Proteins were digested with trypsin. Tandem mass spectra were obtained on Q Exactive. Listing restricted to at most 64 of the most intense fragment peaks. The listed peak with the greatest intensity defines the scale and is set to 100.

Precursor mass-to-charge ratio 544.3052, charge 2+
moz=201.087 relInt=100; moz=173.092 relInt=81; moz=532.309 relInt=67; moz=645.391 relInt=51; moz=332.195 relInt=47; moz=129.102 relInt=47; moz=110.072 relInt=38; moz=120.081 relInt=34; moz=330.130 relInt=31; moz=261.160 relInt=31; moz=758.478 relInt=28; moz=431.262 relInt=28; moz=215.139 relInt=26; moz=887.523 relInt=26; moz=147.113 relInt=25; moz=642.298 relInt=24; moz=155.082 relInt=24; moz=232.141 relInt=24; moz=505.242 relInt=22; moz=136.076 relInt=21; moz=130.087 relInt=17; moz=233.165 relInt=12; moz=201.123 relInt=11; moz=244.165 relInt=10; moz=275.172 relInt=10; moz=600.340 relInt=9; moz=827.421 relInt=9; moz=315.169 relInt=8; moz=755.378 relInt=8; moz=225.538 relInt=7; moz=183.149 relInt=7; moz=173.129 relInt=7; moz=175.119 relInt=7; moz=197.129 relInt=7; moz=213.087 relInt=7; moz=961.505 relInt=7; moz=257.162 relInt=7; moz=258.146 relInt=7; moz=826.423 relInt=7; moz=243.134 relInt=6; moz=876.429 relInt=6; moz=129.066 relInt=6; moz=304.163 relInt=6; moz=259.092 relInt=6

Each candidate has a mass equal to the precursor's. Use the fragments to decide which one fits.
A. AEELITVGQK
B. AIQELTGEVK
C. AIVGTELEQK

Choose A, AEELITVGQK.

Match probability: 0.99
Marked peaks:
  129.102 y1-H2O+
  130.087 y1-NH3+
  147.113 y1+
  173.092 a2+
  173.129 internal-TV-CO
  197.129 internal-IT-H2O
  201.087 b2+
  201.123 internal-TV
  215.139 internal-IT
  243.134 internal-EL
  257.162 y2-H2O+
  258.146 y2-NH3+
  259.092 internal-EE
  275.172 y2+
  315.169 y3-NH3+
  330.130 b3+
  332.195 y3+
  431.262 y4+
  532.309 y5+
  645.391 y6+
  758.478 y7+
  887.523 y8+